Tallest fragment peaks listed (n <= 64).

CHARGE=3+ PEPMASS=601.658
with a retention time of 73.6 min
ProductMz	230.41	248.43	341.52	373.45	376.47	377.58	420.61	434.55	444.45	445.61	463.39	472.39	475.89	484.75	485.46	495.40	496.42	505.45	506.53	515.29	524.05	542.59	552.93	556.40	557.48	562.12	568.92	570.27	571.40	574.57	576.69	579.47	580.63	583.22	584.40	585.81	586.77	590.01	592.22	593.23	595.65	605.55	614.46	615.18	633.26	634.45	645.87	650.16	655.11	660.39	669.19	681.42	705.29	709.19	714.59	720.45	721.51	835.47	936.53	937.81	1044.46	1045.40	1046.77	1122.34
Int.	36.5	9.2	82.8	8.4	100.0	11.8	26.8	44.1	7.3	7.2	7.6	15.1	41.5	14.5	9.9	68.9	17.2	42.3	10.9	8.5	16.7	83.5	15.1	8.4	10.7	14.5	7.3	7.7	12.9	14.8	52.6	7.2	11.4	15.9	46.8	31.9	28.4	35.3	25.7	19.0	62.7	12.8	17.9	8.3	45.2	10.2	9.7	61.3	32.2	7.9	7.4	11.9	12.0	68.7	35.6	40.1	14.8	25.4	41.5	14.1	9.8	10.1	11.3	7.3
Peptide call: (tmt)-KHWWTDSGAEK(tmt) (probable, 90%); K(tmt)HWWTDSGAEK(tmt) (outside chance, 5%)
The peaks do not settle the modification site.
Backbone bonds with an ion: 9 of 10
From protein: Collagen alpha-1(III) chain (Col3a1, P08121)
Position in protein: 1311-1321
Matched peaks (top candidate): 376.47 [y1], 505.45 [y2], 633.26 [y4], 720.45 [y5], 835.47 [y6], 936.53 [y7], 562.12 [y8^2], 655.11 [y9^2], 495.40 [b2], 248.43 [b2^2], 681.42 [b3], 341.52 [b3^2], 434.55 [b4^2], 484.75 [b5^2], 542.59 [b6^2], 585.81 [b7^2], 614.46 [b8^2], 650.16 [b9^2], 714.59 [b10^2], 605.55 [b8-18^2], 595.65 [precursor-18^3], 377.58 [y1 13C], 496.42 [b2 13C], 506.53 [y2 13C], 634.45 [y4 13C], 721.51 [y5 13C]

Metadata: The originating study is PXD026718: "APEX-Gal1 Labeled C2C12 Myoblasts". This one is from Mus musculus. The proteins had been digested by trypsin. These are CID spectra acquired on Orbitrap Fusion. MS2 resolution: low (0.5 m/z tolerance).